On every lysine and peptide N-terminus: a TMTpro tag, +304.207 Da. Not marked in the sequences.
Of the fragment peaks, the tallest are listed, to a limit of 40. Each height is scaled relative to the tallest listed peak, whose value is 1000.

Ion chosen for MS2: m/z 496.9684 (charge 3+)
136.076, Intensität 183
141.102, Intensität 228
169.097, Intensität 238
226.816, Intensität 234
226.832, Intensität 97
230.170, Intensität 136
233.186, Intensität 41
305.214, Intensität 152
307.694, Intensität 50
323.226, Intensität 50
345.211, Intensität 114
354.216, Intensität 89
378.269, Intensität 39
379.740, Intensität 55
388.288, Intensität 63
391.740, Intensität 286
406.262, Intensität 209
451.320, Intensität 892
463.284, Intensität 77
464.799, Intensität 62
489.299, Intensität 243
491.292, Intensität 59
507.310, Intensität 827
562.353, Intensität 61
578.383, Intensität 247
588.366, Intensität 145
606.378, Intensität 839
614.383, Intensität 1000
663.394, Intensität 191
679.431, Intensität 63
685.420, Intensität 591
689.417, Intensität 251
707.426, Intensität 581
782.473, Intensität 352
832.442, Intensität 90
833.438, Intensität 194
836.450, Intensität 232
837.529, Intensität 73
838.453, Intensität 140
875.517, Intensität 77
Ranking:
1. TTVTPAYK: 0.99
Modified residues: only the fixed ones | Share of listed intensity explained: 79% | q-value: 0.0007 | Neutral mass: 1487.883 Da
Interpreted peaks: 136.076 -> imm. Y | 141.102 -> internal PA-CO | 169.097 -> internal PA | 305.214 -> cleaved tag | 307.694 -> y2++ | 378.269 -> a1 | 391.740 -> y4++ | 406.262 -> b1 | 451.320 -> y1 | 489.299 -> b2-H2O | 491.292 -> precursor-NH3+++ | 507.310 -> b2 | 578.383 -> a3 | 588.366 -> b3-H2O | 606.378 -> b3 | 614.383 -> y2 | 679.431 -> a4 | 685.420 -> y3 | 689.417 -> b4-H2O | 707.426 -> b4 | 782.473 -> y4 | 875.517 -> b6

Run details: Digestion of the proteins employed trypsin. Source instrument: Orbitrap Fusion Lumos.